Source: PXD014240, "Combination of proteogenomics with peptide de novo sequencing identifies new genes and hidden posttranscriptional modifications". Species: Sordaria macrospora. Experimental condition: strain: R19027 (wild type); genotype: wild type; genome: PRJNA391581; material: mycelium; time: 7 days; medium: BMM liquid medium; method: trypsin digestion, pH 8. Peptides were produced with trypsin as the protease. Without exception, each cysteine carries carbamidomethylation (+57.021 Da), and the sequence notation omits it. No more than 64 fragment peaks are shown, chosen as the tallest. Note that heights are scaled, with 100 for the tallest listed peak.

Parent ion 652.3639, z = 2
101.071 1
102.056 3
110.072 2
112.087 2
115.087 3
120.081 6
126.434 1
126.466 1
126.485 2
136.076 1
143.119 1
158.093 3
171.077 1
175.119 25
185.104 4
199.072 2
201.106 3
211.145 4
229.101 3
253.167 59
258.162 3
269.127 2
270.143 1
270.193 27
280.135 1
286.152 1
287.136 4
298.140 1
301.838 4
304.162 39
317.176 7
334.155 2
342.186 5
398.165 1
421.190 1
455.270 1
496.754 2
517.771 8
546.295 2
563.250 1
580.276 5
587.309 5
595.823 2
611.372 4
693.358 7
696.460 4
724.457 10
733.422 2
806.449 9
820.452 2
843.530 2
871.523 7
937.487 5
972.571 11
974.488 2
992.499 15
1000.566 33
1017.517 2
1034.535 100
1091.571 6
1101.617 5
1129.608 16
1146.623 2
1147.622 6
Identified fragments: {"175.119": "y1 +R", "304.162": "y2 +E", "580.276": "y4 +FE", "693.358": "y5 +I", "806.449": "y6 +L", "937.487": "y7 +M", "1034.535": "y8 +P", "517.771": "y8^2", "595.823": "y9^2 +R", "270.193": "b2 +LR", "611.372": "b5 +PML", "724.457": "b6 +I", "871.523": "b7 +F", "1000.566": "b8 +E", "1129.608": "b9 +E", "158.093": "y1-17", "286.152": "y2-18", "287.136": "y2-17", "563.250": "y4-17", "1017.517": "y8-17", "587.309": "y9-17^2", "253.167": "b2-17", "696.460": "a6", "843.530": "a7", "972.571": "a8", "1101.617": "a9", "201.106": "internal-PM-28", "229.101": "internal-PM", "342.186": "internal-PML", "455.270": "internal-PMLI", "102.056": "immonium E", "112.087": "immonium R-17", "120.081": "immonium F"}
Interpretation: LRPMLIFEER [99%]
PTMs: none | Theoretical neutral mass: 1302.7118 Da | Precursor error: +1.1 ppm | Bonds covered: 9 of 9 | Protein: 4-aminobutyrate aminotransferase (SMACR_01953, A0A8S8ZN27) | Protein positions: 490-499 | Species: Sordaria macrospora | Stretches of unproven order: none